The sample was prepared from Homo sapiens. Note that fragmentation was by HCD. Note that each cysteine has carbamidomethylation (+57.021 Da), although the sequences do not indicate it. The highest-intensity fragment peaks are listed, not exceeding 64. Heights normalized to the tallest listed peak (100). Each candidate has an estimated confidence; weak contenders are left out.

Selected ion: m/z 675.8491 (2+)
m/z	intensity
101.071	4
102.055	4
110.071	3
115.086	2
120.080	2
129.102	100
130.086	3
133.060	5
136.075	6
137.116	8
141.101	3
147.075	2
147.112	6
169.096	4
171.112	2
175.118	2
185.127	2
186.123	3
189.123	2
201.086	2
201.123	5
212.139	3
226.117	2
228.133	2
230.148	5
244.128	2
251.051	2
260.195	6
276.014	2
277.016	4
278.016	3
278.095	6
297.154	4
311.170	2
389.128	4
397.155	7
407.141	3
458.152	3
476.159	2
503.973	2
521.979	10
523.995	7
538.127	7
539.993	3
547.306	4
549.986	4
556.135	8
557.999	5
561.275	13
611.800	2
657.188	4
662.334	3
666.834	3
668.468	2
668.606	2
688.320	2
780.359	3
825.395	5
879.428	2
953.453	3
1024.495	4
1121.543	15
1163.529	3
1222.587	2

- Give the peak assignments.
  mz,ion
147.112,y1 +K
260.195,y2 +L
547.306,y5 +ASE
662.334,y6 +D
825.395,y7 +Y
953.453,y8 +Q
1024.495,y9 +A
1121.543,y10 +P
561.275,y10^2
1222.587,y11 +T
611.800,y11^2
230.148,b2 +KT
129.102,y1-H2O
130.086,y1-NH3
212.139,b2-H2O
666.834,prec-H2O^2
297.154,internal PAQ
101.071,imm Q
102.055,imm E
136.075,imm Y

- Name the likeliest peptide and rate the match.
  KTPAQYDASELK
Estimated confidence: 0.99

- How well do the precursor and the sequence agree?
  The error is +0.7 ppm, given a calculated m/z of 675.8486.

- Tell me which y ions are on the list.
  y1, y2, y5, y6, y7, y8, y9, y10 and y11.

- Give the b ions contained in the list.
  b2.

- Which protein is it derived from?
  Annexin A2 (ANXA2, P07355), residues 104 to 115 (not unique: other genes encoding it, 1).